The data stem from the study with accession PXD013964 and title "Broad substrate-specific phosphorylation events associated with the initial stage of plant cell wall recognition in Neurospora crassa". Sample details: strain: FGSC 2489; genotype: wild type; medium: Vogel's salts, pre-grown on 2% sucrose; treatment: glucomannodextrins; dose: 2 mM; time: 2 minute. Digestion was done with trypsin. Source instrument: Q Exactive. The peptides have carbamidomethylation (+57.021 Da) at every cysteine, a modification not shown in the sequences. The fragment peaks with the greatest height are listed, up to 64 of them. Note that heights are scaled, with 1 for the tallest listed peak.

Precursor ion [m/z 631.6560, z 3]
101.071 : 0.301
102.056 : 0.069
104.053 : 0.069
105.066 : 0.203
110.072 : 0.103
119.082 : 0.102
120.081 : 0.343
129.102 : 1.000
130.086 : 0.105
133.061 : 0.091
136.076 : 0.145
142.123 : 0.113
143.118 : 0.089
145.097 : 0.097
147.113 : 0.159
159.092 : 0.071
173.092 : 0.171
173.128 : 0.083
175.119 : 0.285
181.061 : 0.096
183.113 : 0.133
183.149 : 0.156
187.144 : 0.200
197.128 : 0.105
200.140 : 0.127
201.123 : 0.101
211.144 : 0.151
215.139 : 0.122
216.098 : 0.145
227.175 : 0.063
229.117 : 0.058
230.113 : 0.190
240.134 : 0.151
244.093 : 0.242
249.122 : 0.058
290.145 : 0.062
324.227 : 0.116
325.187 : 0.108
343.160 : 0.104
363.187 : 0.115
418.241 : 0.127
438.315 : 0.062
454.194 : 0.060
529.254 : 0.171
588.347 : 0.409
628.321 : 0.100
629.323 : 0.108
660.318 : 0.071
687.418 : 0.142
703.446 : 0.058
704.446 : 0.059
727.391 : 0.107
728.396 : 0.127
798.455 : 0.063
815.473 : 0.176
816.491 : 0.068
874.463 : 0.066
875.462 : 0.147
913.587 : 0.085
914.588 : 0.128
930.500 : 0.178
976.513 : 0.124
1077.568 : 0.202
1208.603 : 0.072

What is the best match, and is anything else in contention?
ITQVDQMFDQVGIKDR
Probability correct: 0.99

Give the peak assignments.
imm(Q) = 101.071, imm(M) = 104.053, imm(F) = 120.081, y1+ = 175.119, a2+ = 187.144, b2-H2O+ = 197.128, b2+ = 215.139, y2+ = 290.145, b3-H2O+ = 325.187, QVD internal = 343.160, y3+ = 418.241, y5+ = 588.347, y11-NH3++ = 660.318, y6+ = 687.418, y7+ = 815.473, y8+ = 930.500, y9+ = 1077.568, y10+ = 1208.603

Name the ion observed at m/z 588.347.
The signal at m/z 588.347 corresponds to y5+, namely the last 5 residues (GIKDR), charge 1+.